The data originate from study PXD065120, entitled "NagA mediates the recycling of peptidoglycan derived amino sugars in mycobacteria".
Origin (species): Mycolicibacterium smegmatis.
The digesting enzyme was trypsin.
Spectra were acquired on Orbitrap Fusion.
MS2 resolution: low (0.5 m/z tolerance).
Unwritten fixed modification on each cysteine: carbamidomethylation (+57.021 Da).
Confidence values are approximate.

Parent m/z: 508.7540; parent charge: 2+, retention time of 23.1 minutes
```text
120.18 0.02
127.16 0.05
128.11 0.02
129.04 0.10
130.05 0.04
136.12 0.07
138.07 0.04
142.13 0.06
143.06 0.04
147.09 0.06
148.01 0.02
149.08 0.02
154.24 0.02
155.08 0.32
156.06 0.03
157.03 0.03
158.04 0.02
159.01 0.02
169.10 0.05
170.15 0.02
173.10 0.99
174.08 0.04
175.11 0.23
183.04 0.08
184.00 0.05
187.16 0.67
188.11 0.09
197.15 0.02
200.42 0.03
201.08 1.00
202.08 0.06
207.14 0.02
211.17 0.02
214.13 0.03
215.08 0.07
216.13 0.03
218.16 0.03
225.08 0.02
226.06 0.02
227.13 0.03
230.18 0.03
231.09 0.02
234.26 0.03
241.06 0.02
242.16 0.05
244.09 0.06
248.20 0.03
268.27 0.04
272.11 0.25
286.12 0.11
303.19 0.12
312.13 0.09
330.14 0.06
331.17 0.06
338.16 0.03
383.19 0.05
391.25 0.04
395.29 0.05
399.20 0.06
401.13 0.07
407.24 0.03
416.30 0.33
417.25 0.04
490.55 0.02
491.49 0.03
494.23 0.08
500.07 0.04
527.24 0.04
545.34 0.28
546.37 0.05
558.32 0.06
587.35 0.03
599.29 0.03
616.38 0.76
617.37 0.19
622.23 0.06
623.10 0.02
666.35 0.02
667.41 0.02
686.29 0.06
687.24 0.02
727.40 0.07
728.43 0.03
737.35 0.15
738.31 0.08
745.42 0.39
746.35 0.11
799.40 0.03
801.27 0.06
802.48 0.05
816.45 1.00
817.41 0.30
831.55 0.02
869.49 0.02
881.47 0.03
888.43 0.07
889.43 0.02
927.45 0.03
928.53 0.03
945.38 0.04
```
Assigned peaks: 175.11 y1; 303.19 y2; 416.30 y3; 545.34 y4; 616.38 y5; 745.42 y6; 816.45 y7; 201.08 b2; 272.11 b3; 401.13 b4; 286.12 y2-17; 599.29 y5-17; 727.40 y6-18; 799.40 y7-17; 927.45 y8-18; 183.04 b2-18; 383.19 b4-18; 173.10 a2; 244.09 a3; 417.25 y3 isotope; 546.37 y4 isotope; 617.37 y5 isotope; 746.35 y6 isotope; 817.41 y7 isotope
Top candidate: AEAEAELQR
How sure: 0.99
PTMs: none
Chemical formula: C41H69N13O17
Precursor mass error: +0.0 ppm
Matched intensity: 62%
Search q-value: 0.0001
Source protein: Inorganic pyrophosphatase (ppa, I7FU54)
Observed mass: 1015.493 Da
Order not fixed by the main ion series: A1-E2